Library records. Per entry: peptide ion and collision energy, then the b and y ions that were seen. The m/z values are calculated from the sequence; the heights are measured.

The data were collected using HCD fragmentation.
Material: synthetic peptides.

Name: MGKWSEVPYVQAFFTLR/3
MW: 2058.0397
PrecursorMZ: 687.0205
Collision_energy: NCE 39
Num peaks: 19
175.119 61 y1
288.203 12 y2
317.164 10 b3
342.197 3 y5++
389.251 25 y3
458.223 4 b8++
503.243 17 b4
536.319 48 y4
590.276 7 b5
683.388 75 y5
719.318 17 b6
754.425 100 y6
818.387 47 b7
882.483 94 y7
964.507 6 y16++
981.552 51 y8
1078.503 15 b9
1144.615 17 y9
1241.668 17 y10

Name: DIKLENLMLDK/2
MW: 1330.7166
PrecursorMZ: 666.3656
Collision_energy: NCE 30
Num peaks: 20
147.113 15 y1
229.118 6 b2
262.140 24 y2
357.213 4 b3
375.224 14 y3
470.297 13 b4
506.264 11 y4
552.310 100 y9++
599.340 3 b5
608.852 42 y10++
619.348 6 y5
713.383 3 b6
733.391 13 y6
826.467 6 b7
862.434 41 y7
957.507 9 b8
975.518 78 y8
1070.591 4 b9
1103.613 22 y9
1185.618 6 b10

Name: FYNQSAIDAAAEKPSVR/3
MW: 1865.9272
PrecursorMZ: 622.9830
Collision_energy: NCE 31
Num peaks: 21
175.119 19 y1
311.139 32 b2
425.182 15 b3
458.272 39 y4
464.764 17 y9++
522.278 19 y10++
553.241 6 b4
578.820 25 y11++
586.367 19 y5
614.338 58 y12++
657.854 86 y13++
715.410 20 y6
721.884 27 y14++
778.905 100 y15++
786.447 25 y7
857.484 19 y8
860.437 22 y16++
928.521 16 y9
1043.548 25 y10
1156.632 9 y11
1314.701 7 y13

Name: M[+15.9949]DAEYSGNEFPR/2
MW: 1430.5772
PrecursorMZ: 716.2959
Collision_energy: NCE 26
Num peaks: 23
175.119 5 y1
263.070 68 b2
272.172 32 y2
334.107 58 b3
419.240 18 y3
463.149 51 b4
485.225 2 y8++
548.283 7 y4
549.746 1 y9++
585.265 2 y10++
626.213 14 b5
662.326 7 y5
713.245 5 b6
719.347 38 y6
770.266 1 b7
806.379 85 y7
884.309 1 b8
969.442 100 y8
1013.352 5 b9
1098.485 58 y9
1160.420 5 b10
1169.522 31 y10
1284.549 9 y11

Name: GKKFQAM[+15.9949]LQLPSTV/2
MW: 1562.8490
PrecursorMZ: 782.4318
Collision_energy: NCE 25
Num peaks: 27
118.086 1 y1
186.124 4 b2
219.134 10 y2
306.166 3 y3
314.219 3 b3
403.219 100 y4
461.287 3 b4
516.303 18 y5
524.784 3 b9++
581.326 14 b10++
589.346 6 b5
629.852 10 b11++
644.361 2 y6
660.383 4 b6
673.368 14 b12++
723.892 22 b13++
757.445 3 y7
807.418 5 b7
904.481 2 y8
920.502 5 b8
975.518 1 y9
1048.561 12 b9
1103.577 1 y10
1161.645 58 b10
1250.645 1 y11
1345.730 2 b12
1378.740 1 y12

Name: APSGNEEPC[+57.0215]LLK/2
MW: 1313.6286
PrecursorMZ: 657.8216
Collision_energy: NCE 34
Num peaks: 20
147.113 26 y1
169.097 31 b2
256.129 8 b3
260.197 21 y2
313.151 3 b4
373.281 10 y3
427.194 2 b5
533.312 6 y4
556.236 6 b6
622.303 53 y11++
630.364 100 y5
685.279 15 b7
759.407 16 y6
888.450 16 y7
942.362 9 b9
1002.492 12 y8
1055.446 3 b10
1059.514 37 y9
1146.546 74 y10
1243.599 3 y11

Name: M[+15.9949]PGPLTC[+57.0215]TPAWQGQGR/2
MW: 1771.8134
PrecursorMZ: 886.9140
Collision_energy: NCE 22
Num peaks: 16
232.140 3 y2
245.095 10 b2
302.117 5 b3
417.220 10 y4
512.254 5 b5
545.279 11 y5
736.359 11 y13++
764.870 100 y14++
813.396 11 y15++
874.380 10 b8
899.448 30 y8
1000.496 9 y9
1160.527 6 y10
1261.574 19 y11
1471.711 15 y13
1528.733 4 y14

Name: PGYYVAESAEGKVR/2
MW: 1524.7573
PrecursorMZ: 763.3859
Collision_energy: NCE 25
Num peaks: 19
175.119 7 y1
274.187 5 y2
318.145 37 b3
459.304 16 y4
481.208 49 b4
580.277 49 b5
588.346 9 y5
604.817 8 y11++
651.314 19 b6
659.383 18 y6
686.349 21 y12++
714.859 33 y13++
746.416 44 y7
780.356 18 b7
875.458 40 y8
946.495 100 y9
1045.564 45 y10
1067.468 6 b10
1208.627 27 y11

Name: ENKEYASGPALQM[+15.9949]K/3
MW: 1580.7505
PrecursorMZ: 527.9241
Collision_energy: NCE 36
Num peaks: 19
147.113 11 y1
244.093 4 b2
294.148 44 y2
352.194 100 y6++
372.188 7 b3
380.705 11 y7++
422.207 21 y3
501.230 12 b4
524.241 1 b10++
535.291 63 y4
606.328 76 y5
664.294 10 b5
703.381 46 y6
718.330 5 b13++
735.331 3 b6
760.402 18 y7
847.434 14 y8
879.384 7 b8
1047.474 2 b10

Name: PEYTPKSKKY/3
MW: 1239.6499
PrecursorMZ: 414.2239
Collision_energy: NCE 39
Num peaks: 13
182.081 73 y1
227.103 100 b2
310.176 68 y2
327.203 24 y5++
375.729 46 y6++
390.166 39 b3
426.253 14 y7++
438.271 20 y3
491.214 14 b4
525.303 36 y4
653.398 20 y5
750.451 43 y6
851.499 22 y7

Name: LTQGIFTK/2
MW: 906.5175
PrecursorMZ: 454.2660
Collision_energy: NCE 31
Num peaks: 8
147.113 97 y1
215.139 64 b2
248.160 26 y2
395.229 47 y3
397.724 13 y7++
565.334 100 y5
693.393 88 y6
794.441 89 y7

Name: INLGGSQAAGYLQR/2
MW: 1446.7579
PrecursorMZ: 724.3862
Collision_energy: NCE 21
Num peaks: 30
175.119 13 y1
228.134 70 b2
303.178 17 y2
341.218 30 b3
398.240 12 b4
416.262 27 y3
455.261 5 b5
497.259 1 y9++
525.770 1 y10++
542.293 6 b6
554.281 4 y11++
579.325 11 y4
610.823 100 y12++
636.346 57 y5
667.844 25 y13++
670.352 11 b7
707.383 56 y6
741.389 15 b8
778.421 40 y7
812.426 14 b9
869.448 4 b10
906.479 21 y8
993.511 15 y9
1032.511 10 b11
1050.533 24 y10
1107.554 63 y11
1145.595 4 b12
1220.638 21 y12
1273.654 5 b13
1334.681 1 y13

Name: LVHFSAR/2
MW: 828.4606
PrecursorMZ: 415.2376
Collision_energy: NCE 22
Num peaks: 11
175.119 1 y1
213.160 5 b2
246.156 1 y2
309.161 100 y5++
333.188 5 y3
350.219 10 b3
358.696 13 y6++
480.257 17 y4
617.315 24 y5
655.356 1 b6
716.384 8 y6